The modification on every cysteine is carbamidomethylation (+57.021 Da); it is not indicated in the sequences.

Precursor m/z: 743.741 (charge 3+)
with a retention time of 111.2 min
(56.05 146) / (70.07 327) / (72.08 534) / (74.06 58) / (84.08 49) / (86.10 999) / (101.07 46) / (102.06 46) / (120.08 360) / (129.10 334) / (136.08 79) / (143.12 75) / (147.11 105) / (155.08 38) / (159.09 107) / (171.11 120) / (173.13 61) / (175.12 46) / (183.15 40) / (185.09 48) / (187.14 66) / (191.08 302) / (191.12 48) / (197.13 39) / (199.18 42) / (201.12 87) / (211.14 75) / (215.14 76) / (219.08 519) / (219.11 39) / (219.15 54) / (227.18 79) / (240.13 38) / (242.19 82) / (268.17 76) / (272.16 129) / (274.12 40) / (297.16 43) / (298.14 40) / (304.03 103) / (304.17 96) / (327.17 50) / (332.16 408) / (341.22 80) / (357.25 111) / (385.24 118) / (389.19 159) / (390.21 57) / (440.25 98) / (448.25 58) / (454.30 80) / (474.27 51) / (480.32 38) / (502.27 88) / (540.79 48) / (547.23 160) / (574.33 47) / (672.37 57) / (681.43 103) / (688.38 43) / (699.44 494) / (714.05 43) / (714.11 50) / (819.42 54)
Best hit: M[+15.9949]ALGLGIIKPEATVMAVQGWK (confidence 90%)
Formula: C101H169N25O27S2 | Explained intensity: 65% | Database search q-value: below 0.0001 | Organism: Cryptococcus neoformans | Precursor neutral mass: 2228.201 Da | Residues whose order the peaks leave open: M1-A2, G6-I7, I8-V14, A16-Q18, G19-W20
Peak assignments: 70.07: P immonium, 72.08: V immonium, 74.06: y1++, 84.08: K-NH3 immonium, 86.10: L/I immonium, 101.07: Q immonium, 102.06: E immonium, 129.10: y1-H2O, 143.12: LG-CO internal, 147.11: y1, 155.08: b2-CH4SO, 159.09: W immonium, 171.11: LG internal, 173.13: TV-CO internal, 191.08: a2, 199.18: II-CO internal, 201.12: TV internal, 219.08: b2, 227.18: II internal, 242.19: IK internal, 268.17: b3-CH4SO, 272.16: ATV internal, 298.14: PEA internal, 304.17: a3, 332.16: b3, 341.22: LGLG internal, 389.19: b4, 390.21: y3, 474.27: a5, 502.27: b5, 672.37: b7, 688.38: y6, 819.42: y7

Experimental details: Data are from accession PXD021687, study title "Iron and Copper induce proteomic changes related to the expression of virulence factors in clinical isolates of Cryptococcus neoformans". Taxon: Cryptococcus neoformans VNI. The sample: strain: clinical isolate 2807 (VNI); material: cytoplasmic protein extract of yeast cells; medium: minimal medium. enzyme=trypsin. Spectra from Q Exactive HF.